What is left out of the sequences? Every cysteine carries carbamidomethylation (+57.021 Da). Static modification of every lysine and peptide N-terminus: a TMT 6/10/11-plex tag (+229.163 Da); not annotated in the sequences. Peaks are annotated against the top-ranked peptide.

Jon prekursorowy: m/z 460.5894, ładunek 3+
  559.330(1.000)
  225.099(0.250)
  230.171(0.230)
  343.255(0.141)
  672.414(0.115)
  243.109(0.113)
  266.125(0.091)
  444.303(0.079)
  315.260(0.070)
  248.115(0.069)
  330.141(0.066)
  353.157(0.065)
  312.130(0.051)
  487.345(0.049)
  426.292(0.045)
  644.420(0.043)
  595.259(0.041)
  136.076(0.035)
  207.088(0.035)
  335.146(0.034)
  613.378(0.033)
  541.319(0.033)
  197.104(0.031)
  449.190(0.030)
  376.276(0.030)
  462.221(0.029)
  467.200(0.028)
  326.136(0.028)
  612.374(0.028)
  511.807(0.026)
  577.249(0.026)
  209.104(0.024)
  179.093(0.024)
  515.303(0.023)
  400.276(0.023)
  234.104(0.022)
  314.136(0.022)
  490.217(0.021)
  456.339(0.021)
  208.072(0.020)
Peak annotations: b1 +I (343.255), b2 +T (444.303), b3 +D (559.330), b4 +L (672.414), b2-H2O (426.292), b3-H2O (541.319), a1 (315.260), a4 (644.420), internal-QN (243.109), Imm-Y (136.076), whole tag (230.171)
ID: ITDLQNYQR (fair, 65%)

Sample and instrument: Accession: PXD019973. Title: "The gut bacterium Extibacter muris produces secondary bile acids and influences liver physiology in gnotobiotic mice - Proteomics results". Species of origin: Mus musculus. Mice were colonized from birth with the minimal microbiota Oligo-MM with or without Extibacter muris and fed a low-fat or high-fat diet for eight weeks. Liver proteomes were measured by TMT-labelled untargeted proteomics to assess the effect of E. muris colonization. Recorded for this sample: material: liver. Enzyme: trypsin. The instrument in this experiment was Q Exactive HF.